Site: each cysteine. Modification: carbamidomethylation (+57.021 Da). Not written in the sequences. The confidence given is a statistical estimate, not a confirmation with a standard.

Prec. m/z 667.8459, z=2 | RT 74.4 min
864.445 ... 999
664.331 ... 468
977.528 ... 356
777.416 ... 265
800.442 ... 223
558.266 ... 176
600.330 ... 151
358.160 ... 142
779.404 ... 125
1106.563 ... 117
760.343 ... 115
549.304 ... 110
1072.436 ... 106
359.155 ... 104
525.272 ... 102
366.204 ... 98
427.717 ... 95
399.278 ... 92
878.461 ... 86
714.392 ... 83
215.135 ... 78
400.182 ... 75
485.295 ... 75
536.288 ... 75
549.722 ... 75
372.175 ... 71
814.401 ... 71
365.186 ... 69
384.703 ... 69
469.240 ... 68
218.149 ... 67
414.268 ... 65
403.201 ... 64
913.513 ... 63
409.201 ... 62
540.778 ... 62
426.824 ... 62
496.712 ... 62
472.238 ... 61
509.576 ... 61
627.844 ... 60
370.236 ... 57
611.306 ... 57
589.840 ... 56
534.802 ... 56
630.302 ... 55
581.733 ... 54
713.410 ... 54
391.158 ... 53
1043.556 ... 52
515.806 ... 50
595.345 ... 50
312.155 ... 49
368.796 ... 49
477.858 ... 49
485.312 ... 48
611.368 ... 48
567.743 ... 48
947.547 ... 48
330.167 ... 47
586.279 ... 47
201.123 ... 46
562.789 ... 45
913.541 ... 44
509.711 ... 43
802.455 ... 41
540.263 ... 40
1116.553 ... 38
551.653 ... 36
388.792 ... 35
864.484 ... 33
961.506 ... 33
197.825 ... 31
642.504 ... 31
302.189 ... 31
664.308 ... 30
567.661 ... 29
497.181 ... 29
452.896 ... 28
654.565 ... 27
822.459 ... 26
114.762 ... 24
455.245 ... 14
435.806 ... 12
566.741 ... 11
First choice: DLEISIDALM(+15.99)AK
P(correct): 99%
Lower-ranked matches: none found
Modified residues: oxidation on M10; Backbone bonds with an ion: 8 of 11; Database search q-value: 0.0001; Organism: Bos taurus
Fragment ions: y(2) +AK 218.149, y(3) +M(+15.99) 365.186, y(5) +AL 549.304, y(6) +D 664.331, y(7) +I 777.416, y(8) +S 864.445, y(9) +I 977.528, y(10) +E 1106.563, b(3) +DLE 358.160, y(4)-CH4SO 414.268, y(6)-CH4SO 600.330, y(8)-CH4SO 800.442, b(5)-H2O 540.263, a(2) 201.123, a(3) 330.167, internal ALM(+15.99)A 403.201

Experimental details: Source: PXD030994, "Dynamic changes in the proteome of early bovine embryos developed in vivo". The sample is from Bos taurus. Sample conditions: strain: Holstein (donor dams); material: pooled embryos; setting: developed in vivo; time: blastocyst. The digestion used trypsin. The mass spectrometer was timsTOF Pro.